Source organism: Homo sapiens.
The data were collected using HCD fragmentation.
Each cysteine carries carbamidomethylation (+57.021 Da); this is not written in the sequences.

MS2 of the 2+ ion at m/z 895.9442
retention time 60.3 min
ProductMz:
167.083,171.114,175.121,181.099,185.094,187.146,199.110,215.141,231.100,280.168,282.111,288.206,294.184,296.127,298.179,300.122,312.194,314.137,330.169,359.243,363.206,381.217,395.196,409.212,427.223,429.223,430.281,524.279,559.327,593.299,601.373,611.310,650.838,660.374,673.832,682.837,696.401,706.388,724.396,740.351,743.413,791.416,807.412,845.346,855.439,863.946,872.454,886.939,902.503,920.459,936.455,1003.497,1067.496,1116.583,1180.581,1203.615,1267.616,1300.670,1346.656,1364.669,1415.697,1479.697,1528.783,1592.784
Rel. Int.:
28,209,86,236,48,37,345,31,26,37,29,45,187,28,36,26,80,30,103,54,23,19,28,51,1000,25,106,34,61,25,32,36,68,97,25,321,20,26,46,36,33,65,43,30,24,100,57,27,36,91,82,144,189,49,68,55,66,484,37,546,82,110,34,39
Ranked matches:
* PTLDPSLMEM[+15.9949]TEAALR	90%
* PTLDPSLM[+15.9949]EMTEAALR	10%
The peaks do not settle the modification site.
PTMs: oxidation on M10; Formula: C75H127N19O27S2; Calculated mass: 1789.8590 Da; Precursor mass error: +8.3 ppm; Cleavages seen: 14 of 15; Organism: Homo sapiens; Order taken from the database: P1-T2
Annotation under the best match: 427.223 b(4), 1364.669 y(12), 1300.670 y(12)-CH4SO, 199.110 b(2), 682.837 y(12)^2+, 181.099 b(2)-H2O, 171.114 a(2), 1067.496 y(9), 294.184 b(3)-H2O, 1003.497 y(9)-CH4SO, 1479.697 y(13), 430.281 y(4), 330.169 int TLD, 863.946 p-CH4SO^2+, 660.374 y(6), 175.121 y(1), 1415.697 y(13)-CH4SO, 936.455 y(8), 312.194 b(3), 650.838 y(12)-CH4SO^2+, 1180.581 y(10), 1267.616 y(11), 559.327 y(5), 872.454 y(8)-CH4SO, 1203.615 y(11)-CH4SO, 359.243 y(3), 409.212 b(4)-H2O, 1116.583 y(10)-CH4SO, 185.094 int PS, 724.396 b(7), 288.206 y(2), 807.412 y(7), 1592.784 y(14), 280.168 int PSL-H2O, 187.146 int TL-CO, 1346.656 y(12)-H2O, 740.351 y(13)^2+, 298.179 int PSL, 611.310 b(6), 524.279 b(5), 1528.783 y(14)-CH4SO, 743.413 y(7)-CH4SO, 215.141 int TL, 282.111 int DPS-H2O, 167.083 int PS-H2O, 886.939 p-H2O^2+, 706.388 b(7)-H2O, 231.100 int TE, 300.122 int DPS, 429.223 int PSLM, 673.832 y(12)-H2O^2+, 593.299 b(6)-H2O, 855.439 b(8), 696.401 a(7)